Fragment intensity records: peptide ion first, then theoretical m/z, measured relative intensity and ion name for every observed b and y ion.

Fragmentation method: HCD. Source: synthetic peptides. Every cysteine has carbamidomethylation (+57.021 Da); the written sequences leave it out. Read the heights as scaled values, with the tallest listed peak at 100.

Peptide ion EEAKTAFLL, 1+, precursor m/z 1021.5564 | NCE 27
259.092 3 b2
330.130 11 b3
458.225 18 b4
559.272 30 b5
564.339 3 y5
630.309 47 b6
692.434 12 y6
763.471 20 y7
777.378 63 b7
890.462 100 b8

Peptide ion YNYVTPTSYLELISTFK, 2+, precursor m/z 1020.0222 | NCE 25
278.114 61 b2
294.181 3 y2
395.229 3 y3
441.177 87 b3
482.261 18 y4
540.245 33 b4
595.345 3 y5
641.293 38 b5
699.879 8 y12^2
708.429 4 y6
750.403 15 y13^2
837.472 5 y7
881.469 8 y15^2
950.556 4 y8
1113.619 6 y9
1200.651 5 y10
1301.699 4 y11
1398.751 100 y12
1499.799 45 y13
1598.868 11 y14

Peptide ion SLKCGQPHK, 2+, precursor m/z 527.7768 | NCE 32
147.113 15 y1
201.123 19 b2
284.172 7 y2
329.218 5 b3
363.671 7 y6^2
381.224 47 y3
427.719 98 y7^2
454.724 5 b8^2
484.261 16 y8^2
489.249 11 b4
566.305 35 y5
674.329 17 b6
726.335 100 y6
771.382 5 b7
854.430 59 y7
908.441 7 b8

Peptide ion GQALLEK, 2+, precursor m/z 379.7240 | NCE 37
147.113 100 y1
186.087 97 b2
251.665 1 y4^2
257.124 18 b3
276.155 88 y2
389.239 76 y3
502.324 25 y4
573.361 32 y5

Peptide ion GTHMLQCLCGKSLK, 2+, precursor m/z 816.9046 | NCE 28
260.197 18 y2
296.135 78 b3
347.229 27 y3
427.176 50 b4
532.345 20 y5
540.260 53 b5
668.318 23 b6
669.341 21 y11^2
687.310 20 b12^2
692.376 29 y6
737.870 100 y12^2
743.852 20 b13^2
941.433 20 b8
965.491 48 y8
1093.549 60 y9
1206.633 90 y10
1337.674 58 y11

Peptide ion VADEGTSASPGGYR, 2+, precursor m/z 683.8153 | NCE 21
175.119 5 y1
286.140 23 b3
338.182 2 y2
395.204 2 y3
415.182 31 b4
452.225 5 y4
472.204 12 b5
476.728 1 y10^2
541.249 7 y11^2
549.278 100 y5
573.251 25 b6
598.763 36 y12^2
634.281 13 y13^2
636.310 89 y6
660.284 16 b7
707.347 51 y7
731.321 33 b8
794.379 67 y8
818.353 27 b9
895.427 25 y9
952.448 52 y10
972.427 1 b11
1081.491 12 y11
1192.512 1 b13
1196.518 14 y12
1267.555 2 y13

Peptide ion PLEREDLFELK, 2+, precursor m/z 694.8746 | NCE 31
147.113 42 y1
211.144 4 b2
260.197 58 y2
340.187 2 b3
370.682 7 b6^2
389.239 9 y3
427.224 8 b7^2
496.288 2 b4
500.759 12 b8^2
525.285 3 y8^2
536.308 6 y4
565.280 34 b9^2
589.806 2 y9^2
621.822 5 b10^2
625.330 3 b5
646.348 2 y10^2
649.392 12 y5
740.357 31 b6
764.419 1 y6
853.441 27 b7
893.461 2 y7
1000.510 29 b8
1049.563 2 y8
1129.552 100 b9
1178.605 3 y9
1242.636 27 b10
1291.689 1 y10

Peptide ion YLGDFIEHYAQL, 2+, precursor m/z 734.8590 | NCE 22
132.102 4 y1
260.160 27 y2
277.155 44 b2
331.198 5 y3
334.176 6 b3
449.203 14 b4
494.261 3 y4
568.275 5 y9^2
569.764 2 b9^2
596.271 10 b5
596.785 6 y10^2
605.282 11 b10^2
631.320 10 y5
653.327 5 y11^2
669.312 100 b11^2
709.356 8 b6
760.362 15 y6
838.398 4 b7
873.446 15 y7
975.457 6 b8
1020.515 18 y8
1135.542 8 y9
1138.520 10 b9
1192.563 87 y10
1209.557 52 b10
1305.647 5 y11
1337.616 7 b11

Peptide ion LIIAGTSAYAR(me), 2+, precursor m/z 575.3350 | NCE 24
189.135 2 y1
227.175 92 b2
260.172 2 y2
340.259 36 b3
405.709 1 y8^2
411.297 18 b4
423.235 7 y3
462.251 48 y9^2
468.318 3 b5
494.272 10 y4
518.793 3 y10^2
569.366 3 b6
581.304 20 y5
682.352 17 y6
739.373 95 y7
810.410 100 y8
923.495 97 y9
1036.579 2 y10

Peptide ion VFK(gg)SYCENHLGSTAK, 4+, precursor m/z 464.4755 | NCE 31
147.113 40 y1
218.150 14 y2
245.145 5 b3^2
247.144 19 b2
288.671 2 y6^2
319.198 8 y3
357.201 10 y7^2
372.842 4 y10^3
406.230 9 y4
414.222 18 y8^2
427.196 3 y11^3
463.251 57 y5
478.743 17 y9^2
489.282 6 b3
536.919 24 y13^3
558.759 81 y10^2
576.335 38 y6
585.942 31 y14^3
640.280 45 b9^2
683.806 100 y12^2
713.394 14 y7
804.875 6 y13^2
827.437 12 y8
956.480 10 y9
1116.510 6 y10

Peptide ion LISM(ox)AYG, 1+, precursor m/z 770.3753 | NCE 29
227.175 6 b2
239.103 5 y2
310.140 8 y3
314.207 11 b3
457.175 19 y4
461.243 26 b4
532.280 100 b5
544.207 74 y5
695.343 53 b6

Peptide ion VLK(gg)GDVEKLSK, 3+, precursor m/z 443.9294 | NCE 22
147.113 4 y1
213.160 16 b2
234.145 3 y2
347.229 3 y3
352.221 11 y6^2
438.245 28 y8^2
455.298 6 b3
475.324 4 y4
559.314 100 y9^2
592.338 3 b10^2
604.366 5 y5
615.856 53 y10^2
627.346 7 b5
875.483 4 y8